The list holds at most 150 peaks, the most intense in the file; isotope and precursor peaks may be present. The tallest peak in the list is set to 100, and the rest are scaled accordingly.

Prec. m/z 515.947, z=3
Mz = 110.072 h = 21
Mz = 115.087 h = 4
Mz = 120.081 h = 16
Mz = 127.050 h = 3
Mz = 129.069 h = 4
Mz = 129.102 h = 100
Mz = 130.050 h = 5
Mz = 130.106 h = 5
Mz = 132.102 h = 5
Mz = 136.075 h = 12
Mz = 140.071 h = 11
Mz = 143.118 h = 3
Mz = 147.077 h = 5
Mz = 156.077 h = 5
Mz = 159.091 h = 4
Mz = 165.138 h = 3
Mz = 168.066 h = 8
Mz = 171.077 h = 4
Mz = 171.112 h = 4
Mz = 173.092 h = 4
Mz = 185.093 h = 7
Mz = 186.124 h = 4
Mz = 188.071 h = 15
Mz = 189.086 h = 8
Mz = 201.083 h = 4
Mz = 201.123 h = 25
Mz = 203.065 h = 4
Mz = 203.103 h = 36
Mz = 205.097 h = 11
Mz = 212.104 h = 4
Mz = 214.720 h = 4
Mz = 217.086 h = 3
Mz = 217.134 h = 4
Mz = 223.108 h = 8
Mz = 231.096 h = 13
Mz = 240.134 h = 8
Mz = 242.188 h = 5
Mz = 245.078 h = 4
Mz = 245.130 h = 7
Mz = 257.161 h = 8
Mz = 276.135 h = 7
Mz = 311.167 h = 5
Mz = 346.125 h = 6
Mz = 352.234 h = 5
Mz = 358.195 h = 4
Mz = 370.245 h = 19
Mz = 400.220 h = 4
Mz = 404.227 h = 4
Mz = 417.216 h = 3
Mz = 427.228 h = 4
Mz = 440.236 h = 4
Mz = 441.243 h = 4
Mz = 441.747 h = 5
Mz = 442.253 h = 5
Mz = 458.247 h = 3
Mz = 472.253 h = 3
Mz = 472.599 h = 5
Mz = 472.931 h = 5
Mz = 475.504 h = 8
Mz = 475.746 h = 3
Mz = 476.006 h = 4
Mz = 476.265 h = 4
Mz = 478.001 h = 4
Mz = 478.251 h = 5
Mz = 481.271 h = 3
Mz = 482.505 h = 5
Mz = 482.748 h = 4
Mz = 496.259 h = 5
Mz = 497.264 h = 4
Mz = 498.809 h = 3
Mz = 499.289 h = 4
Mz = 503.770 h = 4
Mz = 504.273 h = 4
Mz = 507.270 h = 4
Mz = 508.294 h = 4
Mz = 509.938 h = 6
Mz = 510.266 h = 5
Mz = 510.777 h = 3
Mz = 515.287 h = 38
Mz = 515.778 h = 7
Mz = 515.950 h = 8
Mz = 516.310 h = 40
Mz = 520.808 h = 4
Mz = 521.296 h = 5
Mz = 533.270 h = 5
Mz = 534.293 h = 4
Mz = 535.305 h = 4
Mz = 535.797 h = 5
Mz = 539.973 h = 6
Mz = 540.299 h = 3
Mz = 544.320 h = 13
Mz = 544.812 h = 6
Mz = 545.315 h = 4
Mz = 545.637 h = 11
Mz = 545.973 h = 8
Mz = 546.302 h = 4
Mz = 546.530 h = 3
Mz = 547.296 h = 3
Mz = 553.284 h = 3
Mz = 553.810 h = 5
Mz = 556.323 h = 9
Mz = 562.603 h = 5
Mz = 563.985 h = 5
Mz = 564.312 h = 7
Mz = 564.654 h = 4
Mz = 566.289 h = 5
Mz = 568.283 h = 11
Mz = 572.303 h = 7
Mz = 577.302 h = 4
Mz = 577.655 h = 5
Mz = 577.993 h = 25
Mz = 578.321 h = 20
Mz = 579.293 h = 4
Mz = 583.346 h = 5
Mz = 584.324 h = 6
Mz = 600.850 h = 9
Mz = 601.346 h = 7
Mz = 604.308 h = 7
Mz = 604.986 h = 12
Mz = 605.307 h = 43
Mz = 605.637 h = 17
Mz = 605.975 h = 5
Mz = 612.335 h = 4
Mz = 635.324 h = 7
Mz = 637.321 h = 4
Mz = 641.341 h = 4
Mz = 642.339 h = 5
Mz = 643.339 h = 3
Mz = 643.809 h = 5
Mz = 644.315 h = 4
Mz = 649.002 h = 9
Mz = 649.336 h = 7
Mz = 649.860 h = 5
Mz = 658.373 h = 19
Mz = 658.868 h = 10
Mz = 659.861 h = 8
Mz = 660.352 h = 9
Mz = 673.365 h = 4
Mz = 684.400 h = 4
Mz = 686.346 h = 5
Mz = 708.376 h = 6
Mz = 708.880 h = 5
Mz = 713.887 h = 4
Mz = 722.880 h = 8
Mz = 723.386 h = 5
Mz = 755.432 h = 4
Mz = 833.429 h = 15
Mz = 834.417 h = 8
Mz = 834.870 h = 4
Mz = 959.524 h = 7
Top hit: TEDIKLNKAEKAW
Reliability: 99%
Modifications: none
Molecular formula: C69H112N18O22
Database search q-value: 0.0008
Taxon: Homo sapiens
Neutral mass: 1544.819 Da
Assignments: 205.097 y1, 276.135 y2, 404.227 y3, 533.270 y4, 604.308 y5, 959.524 y8, 544.320 y9²⁺, 600.850 y10²⁺, 658.373 y11²⁺, 722.880 y12²⁺, 231.096 b2, 346.125 b3, 358.195 y6-NH3²⁺, 535.305 y9-H2O²⁺, 535.797 y9-NH3²⁺, 649.860 y11-NH3²⁺, 713.887 y12-H2O²⁺, 203.103 a2, 509.938 parent-H2O³⁺, 510.266 parent-NH3³⁺, 515.950 parent³⁺, 400.220 internal-AEKA, 159.091 W immonium, 601.346 y10²⁺ M+1, 658.868 y11²⁺ M+1, 723.386 y12²⁺ M+1

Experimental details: Species sampled: Homo sapiens. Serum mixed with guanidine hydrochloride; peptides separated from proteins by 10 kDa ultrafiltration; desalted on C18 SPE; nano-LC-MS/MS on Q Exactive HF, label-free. Recorded for this sample: material: blood serum; clinical group: healthy; extract: endogenous peptides (below 10 kDa ultrafiltrate, C18 desalted). Enzyme: none (no digestion step). Tandem mass spectra were obtained on Q Exactive HF.